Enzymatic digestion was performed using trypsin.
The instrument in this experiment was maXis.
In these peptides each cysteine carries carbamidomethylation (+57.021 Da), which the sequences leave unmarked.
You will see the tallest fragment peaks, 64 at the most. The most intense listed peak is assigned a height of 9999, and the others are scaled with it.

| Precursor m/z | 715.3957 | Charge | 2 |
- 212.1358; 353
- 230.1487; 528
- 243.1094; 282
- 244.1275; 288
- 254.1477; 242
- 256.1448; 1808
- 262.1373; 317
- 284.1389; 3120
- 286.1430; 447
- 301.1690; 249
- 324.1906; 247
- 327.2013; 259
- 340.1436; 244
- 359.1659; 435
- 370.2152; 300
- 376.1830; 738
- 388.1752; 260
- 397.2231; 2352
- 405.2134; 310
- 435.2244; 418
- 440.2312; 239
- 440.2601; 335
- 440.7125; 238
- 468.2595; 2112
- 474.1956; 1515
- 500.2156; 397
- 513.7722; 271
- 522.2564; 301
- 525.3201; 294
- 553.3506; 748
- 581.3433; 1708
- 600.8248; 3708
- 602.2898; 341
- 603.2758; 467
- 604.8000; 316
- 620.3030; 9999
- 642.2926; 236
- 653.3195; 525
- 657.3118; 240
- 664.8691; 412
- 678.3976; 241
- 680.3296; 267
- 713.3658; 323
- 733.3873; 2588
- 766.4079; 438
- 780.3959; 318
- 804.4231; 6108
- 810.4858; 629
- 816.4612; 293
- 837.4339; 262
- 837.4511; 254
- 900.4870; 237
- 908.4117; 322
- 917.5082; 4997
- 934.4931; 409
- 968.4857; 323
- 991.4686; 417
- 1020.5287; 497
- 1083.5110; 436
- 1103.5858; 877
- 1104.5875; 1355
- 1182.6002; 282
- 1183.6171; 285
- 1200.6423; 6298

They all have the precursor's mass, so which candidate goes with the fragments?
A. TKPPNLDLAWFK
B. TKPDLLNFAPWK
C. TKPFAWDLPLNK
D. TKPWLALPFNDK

D. Matched b and y ions per candidate: 7 for A, 6 for B, 6 for C and 13 for D.

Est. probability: 99%
Peak labels: {"b2-H2O": 212.1358, "b2": 230.1487, "y2-H2O": 244.1275, "int(PW-CO)": 256.1448, "y2": 262.1373, "int(PW)": 284.1389, "b3": 327.2013, "y3": 376.1830, "int(PWL)": 397.2231, "int(PWLA)": 468.2595, "int(PFND)": 474.1956, "int(KPWL)": 525.3201, "int(PWLAL)": 581.3433, "y10^2": 600.8248, "y5-H2O": 602.2898, "y5-NH3": 603.2758, "y5": 620.3030, "y11^2": 664.8691, "int(PWLALP)": 678.3976, "y6": 733.3873, "y7": 804.4231, "b7": 810.4858, "y8-NH3": 900.4870, "y8": 917.5082, "y9": 1103.5858, "y10-NH3": 1183.6171, "y10": 1200.6423}